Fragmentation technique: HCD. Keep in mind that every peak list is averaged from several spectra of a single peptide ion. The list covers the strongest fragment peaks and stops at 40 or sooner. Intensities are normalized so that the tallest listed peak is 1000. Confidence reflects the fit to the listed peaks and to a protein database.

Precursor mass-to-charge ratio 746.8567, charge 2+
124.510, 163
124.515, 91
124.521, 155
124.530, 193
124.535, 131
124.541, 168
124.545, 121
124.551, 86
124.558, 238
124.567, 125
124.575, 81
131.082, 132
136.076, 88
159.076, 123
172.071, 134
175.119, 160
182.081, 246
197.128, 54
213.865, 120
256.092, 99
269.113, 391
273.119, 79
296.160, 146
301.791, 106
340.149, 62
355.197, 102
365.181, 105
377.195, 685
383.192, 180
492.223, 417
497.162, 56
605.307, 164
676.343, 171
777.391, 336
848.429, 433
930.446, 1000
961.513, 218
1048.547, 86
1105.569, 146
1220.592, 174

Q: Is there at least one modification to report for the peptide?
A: Yes. Modification entry: deamidation on N12.

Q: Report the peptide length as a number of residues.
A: 15 residues in total.

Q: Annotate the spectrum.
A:
175.119 y(1) +R
377.195 y(3) +AM
492.223 y(4) +N(+0.98)
605.307 y(5) +I
676.343 y(6) +A
777.391 y(7) +T
848.429 y(8) +A
961.513 y(9) +L
1048.547 y(10) +S
1105.569 y(11) +G
1220.592 y(12) +D
172.071 b(2) +NG
273.119 b(3) +T
256.092 b(3)-NH3
131.082 internal-GT-CO
159.076 internal-GT

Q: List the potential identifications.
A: NGTDGSLATAIN(+0.98)AMR
Confidence in the match: near certain

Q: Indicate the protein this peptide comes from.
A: Phospho-2-dehydro-3-deoxyheptonate aldolase, Tyr-sensitive (aroF, P00888), residues 188 to 202.

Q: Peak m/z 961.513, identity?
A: m/z 961.513 is labelled y(9), which refers to the last 9 residues (LATAINAMR), charge 1+.